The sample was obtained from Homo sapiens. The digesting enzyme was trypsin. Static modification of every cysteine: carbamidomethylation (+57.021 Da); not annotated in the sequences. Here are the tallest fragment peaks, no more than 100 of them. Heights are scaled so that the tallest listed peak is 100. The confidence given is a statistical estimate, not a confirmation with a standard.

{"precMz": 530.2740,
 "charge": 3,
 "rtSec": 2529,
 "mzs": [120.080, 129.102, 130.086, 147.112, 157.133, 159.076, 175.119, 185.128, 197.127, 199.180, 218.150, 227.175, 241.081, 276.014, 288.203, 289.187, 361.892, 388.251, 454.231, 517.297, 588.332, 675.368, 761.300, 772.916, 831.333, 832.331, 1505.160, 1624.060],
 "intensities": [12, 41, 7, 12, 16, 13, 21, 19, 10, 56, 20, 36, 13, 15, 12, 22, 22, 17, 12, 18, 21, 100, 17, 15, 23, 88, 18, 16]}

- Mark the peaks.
  147.112 y1 +K, 218.150 y2 +A, 289.187 y3 +A, 388.251 y4 +V, 517.297 y5 +E, 588.332 y6 +A, 675.368 y7 +S, 185.128 b2 +LA, 129.102 y1-H2O, 130.086 y1-NH3, 157.133 a2

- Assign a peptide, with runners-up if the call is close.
  LAETQEEISAEVAAK (confidence 99%)

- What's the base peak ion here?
  The m/z 675.368 peak is y7, meaning the last 7 residues (SAEVAAK), charge 1+.

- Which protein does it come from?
  Putative RNA-binding protein Luc7-like 2 (LUC7L2, Q9Y383), residues 108 to 122.

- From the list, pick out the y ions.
  y1, y2, y3, y4, y5, y6 and y7.

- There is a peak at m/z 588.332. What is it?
  At m/z 588.332 the ion is y6, which denotes the last 6 residues (AEVAAK), charge 1+.